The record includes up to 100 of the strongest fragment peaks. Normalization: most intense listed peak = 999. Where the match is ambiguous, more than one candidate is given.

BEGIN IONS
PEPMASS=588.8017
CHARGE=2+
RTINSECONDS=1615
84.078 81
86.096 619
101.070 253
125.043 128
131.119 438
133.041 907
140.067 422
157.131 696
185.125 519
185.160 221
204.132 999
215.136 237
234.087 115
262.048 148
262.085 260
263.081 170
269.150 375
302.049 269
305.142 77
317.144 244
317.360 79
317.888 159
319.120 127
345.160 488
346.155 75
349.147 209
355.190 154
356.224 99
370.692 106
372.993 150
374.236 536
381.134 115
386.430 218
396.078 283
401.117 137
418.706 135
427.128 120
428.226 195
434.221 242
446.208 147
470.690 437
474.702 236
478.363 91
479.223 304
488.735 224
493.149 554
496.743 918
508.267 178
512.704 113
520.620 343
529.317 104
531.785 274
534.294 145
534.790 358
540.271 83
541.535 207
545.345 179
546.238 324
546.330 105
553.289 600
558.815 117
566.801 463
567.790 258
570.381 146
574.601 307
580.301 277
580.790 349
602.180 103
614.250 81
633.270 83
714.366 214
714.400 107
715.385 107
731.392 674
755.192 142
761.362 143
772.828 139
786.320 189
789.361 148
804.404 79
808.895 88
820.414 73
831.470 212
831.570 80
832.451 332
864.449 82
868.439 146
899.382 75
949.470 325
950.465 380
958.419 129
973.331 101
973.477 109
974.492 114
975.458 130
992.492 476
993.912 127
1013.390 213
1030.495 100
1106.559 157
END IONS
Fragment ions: imm. L/I 86.096 | a2 157.131 | b2 185.125 | y2 204.132 | b3 345.160 | y4 374.236 | b4 446.208 | y9^2+ 496.743 | y5 545.345 | y10^2+ 553.289 | precursor-NH3^2+ 580.301 | b6-H2O 614.250 | y7-NH3 714.366 | y7 731.392 | y8 832.451 | b9 973.477 | y9-NH3 975.458 | y9 992.492 | b10 1030.495
Shortlist:
* ALC[Carbamidomethyl]TGEK[Carbamyl]GIGK (90%)
Modified residues: carbamidomethylation on C3 and carbamylation on K7; Mass error: -6.8 ppm; Share of listed intensity explained: 33%; Bonds covered: 8 of 10; Source protein: Peptidyl-prolyl cis-trans isomerase (L484_022005, W9RP45); Residues: 69-79; Order not fixed by the main ion series: G5-E6, G8-I9

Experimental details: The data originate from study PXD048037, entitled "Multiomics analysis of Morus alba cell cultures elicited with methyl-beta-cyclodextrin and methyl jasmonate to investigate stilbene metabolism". The analysed material came from Morus alba. Recorded for this sample: material: suspension culture cells; extract: total protein, phenol extraction, tryptic digest. Enzyme used for proteolysis: trypsin. Fragmentation: CID; instrument: 6550 iFunnel Q-TOF LC/MS.